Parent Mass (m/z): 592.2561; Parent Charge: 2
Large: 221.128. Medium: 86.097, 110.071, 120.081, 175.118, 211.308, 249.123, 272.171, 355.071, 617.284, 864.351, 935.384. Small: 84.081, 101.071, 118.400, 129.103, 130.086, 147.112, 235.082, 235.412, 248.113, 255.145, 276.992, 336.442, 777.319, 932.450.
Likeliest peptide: TFASC(cam)SEEPR
ID confidence: 0.99
PTMs: carbamidomethylation on C5; Cleavages seen: 6 of 9
What each peak is: 175.118 = y1 | 272.171 = y2 | 617.284 = y5 | 777.319 = y6 | 864.351 = y7 | 935.384 = y8 | 249.123 = b2 | 255.145 = y2-NH3 | 221.128 = a2 | 120.081 = F immonium

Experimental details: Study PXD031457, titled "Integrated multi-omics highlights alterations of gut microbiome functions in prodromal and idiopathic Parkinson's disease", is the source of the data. The digest was prepared with trypsin. MS/MS acquired on Q Exactive HF.